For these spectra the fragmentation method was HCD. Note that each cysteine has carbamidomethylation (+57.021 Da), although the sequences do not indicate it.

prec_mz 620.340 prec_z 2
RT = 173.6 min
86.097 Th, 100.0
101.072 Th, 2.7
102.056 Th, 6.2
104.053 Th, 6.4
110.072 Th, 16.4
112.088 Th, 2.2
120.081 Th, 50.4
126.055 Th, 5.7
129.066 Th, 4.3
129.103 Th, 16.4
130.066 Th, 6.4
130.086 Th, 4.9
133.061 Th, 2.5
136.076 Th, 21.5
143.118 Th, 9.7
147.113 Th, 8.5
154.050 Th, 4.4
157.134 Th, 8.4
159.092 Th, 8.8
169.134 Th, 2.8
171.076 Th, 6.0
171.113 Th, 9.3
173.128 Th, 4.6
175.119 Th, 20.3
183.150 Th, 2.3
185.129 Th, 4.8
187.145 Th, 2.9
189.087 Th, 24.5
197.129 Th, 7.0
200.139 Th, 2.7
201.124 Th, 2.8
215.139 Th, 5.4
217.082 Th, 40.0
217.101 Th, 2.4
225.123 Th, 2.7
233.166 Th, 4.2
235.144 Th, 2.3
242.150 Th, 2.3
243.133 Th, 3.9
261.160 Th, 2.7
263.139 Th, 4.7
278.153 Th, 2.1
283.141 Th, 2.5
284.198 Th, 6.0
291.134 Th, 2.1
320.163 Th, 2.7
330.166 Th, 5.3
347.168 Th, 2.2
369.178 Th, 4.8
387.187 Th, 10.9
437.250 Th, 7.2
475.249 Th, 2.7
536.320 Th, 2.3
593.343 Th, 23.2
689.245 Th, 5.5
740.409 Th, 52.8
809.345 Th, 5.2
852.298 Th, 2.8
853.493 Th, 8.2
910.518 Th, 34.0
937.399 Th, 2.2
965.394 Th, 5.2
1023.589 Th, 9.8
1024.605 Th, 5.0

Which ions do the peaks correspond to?
86.097: immonium L/I
102.056: immonium E
112.088: immonium R-NH3
120.081: immonium F
136.076: immonium Y
143.118: internal LG-CO
171.113: internal LG
175.119: y_1
189.087: a_2
215.139: internal EL-CO
217.082: b_2
225.123: internal EL-H2O
233.166: internal IF-CO
235.144: internal VY-CO
243.133: internal EL
261.160: internal IF
263.139: internal VY
284.198: internal LGI
320.163: internal GVY
330.166: b_3
369.178: b_4-H2O
387.187: b_4
437.250: y_3
536.320: y_4
593.343: y_5
740.409: y_6
853.493: y_7
910.518: y_8

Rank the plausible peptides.
1. SELGIFGVYVR, 99%